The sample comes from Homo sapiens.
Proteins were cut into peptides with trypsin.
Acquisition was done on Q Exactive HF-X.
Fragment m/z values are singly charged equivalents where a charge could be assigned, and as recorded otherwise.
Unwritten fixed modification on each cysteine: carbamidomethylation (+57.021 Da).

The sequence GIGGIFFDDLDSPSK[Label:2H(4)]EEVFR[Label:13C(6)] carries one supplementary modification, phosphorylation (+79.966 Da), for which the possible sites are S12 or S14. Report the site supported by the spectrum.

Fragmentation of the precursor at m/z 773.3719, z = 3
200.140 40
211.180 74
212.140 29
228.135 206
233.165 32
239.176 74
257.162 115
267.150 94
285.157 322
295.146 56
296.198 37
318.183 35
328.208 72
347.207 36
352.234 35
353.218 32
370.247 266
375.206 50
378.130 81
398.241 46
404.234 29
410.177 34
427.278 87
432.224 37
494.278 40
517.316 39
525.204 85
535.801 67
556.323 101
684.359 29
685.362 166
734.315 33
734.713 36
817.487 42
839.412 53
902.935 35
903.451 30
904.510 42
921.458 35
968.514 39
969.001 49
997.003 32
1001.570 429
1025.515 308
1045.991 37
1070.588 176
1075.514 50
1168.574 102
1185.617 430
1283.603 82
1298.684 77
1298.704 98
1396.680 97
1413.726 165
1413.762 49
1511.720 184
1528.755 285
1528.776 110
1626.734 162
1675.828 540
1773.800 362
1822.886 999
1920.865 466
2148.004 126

The modified site is S12, giving GIGGIFFDDLDS[Phospho]PSK[Label:2H(4)]EEVFR[Label:13C(6)]. Take y7+ at 904.510 and y8+ at 1001.570: this evidence fits S12 and not S14.

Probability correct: 99%
Identified fragments:
| m/z | ion |
|---|---|
| 200.140 | a3+ |
| 228.135 | b3+ |
| 257.162 | a4+ |
| 267.150 | b4-H2O+ |
| 285.157 | b4+ |
| 295.146 | internal FF |
| 318.183 | internal GIF |
| 328.208 | y2+ |
| 370.247 | a5+ |
| 375.206 | internal GGIF |
| 378.130 | internal FDD |
| 398.241 | b5+ |
| 427.278 | y3+ |
| 525.204 | internal FFDD |
| 535.801 | y9-H3PO4++ |
| 556.323 | y4+ |
| 685.362 | y5+ |
| 817.487 | y6+ |
| 904.510 | y7+ |
| 997.003 | y17-H3PO4++ |
| 1001.570 | y8+ |
| 1025.515 | y18-H3PO4++ |
| 1045.991 | y17++ |
| 1070.588 | y9-H3PO4+ |
| 1168.574 | y9+ |
| 1185.617 | y10-H3PO4+ |
| 1283.603 | y10+ |
| 1298.704 | y11-H3PO4+ |
| 1396.680 | y11+ |
| 1413.726 | y12-H3PO4+ |
| 1511.720 | y12+ |
| 1528.755 | y13-H3PO4+ |
| 1626.734 | y13+ |
| 1675.828 | y14-H3PO4+ |
| 1773.800 | y14+ |
| 1822.886 | y15-H3PO4+ |
| 1920.865 | y15+ |
| 2148.004 | y18+ |